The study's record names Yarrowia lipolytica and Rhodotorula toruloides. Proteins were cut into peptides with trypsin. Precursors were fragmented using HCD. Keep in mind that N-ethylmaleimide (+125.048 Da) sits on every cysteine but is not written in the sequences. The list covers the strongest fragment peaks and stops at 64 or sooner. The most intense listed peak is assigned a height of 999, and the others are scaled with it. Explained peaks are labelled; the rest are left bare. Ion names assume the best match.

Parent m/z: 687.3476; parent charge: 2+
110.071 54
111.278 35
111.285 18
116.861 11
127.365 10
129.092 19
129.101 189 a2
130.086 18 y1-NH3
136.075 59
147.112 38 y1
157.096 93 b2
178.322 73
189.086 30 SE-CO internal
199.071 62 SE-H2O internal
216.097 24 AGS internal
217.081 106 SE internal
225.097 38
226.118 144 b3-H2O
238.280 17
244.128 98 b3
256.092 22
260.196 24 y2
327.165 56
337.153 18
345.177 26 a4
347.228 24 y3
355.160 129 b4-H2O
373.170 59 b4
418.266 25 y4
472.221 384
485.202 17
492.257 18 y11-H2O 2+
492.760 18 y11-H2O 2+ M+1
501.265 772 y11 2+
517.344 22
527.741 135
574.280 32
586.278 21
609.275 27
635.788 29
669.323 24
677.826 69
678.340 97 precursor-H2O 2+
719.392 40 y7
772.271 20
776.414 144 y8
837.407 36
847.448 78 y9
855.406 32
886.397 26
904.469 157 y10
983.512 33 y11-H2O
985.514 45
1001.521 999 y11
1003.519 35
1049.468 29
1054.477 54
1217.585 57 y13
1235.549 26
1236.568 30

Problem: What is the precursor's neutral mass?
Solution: 1372.681 Da, which is the difference m/z − 1.00728 multiplied by 2.

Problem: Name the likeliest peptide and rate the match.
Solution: GVSEPGAGSDVASIK
Confidence: 99%
Not ruled out: n/a

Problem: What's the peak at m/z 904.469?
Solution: The ion y10 gives the peak at m/z 904.469; it corresponds to the last 10 residues (GAGSDVASIK), charge 1+.

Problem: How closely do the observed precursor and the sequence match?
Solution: Calc. m/z 687.3490, error -2.0 ppm.